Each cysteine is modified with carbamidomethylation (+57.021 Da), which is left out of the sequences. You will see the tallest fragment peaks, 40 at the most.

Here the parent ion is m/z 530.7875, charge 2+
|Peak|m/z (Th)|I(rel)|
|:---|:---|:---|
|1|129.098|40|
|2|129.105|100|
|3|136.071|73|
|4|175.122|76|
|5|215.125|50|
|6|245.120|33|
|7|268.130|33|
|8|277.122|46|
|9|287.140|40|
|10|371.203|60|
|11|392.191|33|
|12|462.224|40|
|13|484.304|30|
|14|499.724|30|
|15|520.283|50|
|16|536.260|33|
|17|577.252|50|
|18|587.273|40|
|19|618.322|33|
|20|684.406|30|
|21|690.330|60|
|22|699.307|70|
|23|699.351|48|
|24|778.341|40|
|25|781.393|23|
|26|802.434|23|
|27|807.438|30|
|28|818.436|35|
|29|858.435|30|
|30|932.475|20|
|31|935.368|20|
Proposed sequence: KNKLCQNR
Confidence: probable
Modifications: only the fixed ones
Formula: C42H77N17O13S
Precursor mass error: -0.3 ppm
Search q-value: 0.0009
Precursor neutral mass: 1059.560 Da
Fragment assignments:
577.252 → y4
690.330 → y5
818.436 → y6
932.475 → y7

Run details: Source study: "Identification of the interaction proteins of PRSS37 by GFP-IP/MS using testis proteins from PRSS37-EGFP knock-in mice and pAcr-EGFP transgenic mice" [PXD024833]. Organism(s): Mus musculus. Sample conditions: material: testis; genotype: PRSS37-EGFP knock-in heterozygous; extract: anti-GFP immunoprecipitation. The protein sample was treated with trypsin for digestion. MS/MS acquired on TripleTOF 5600.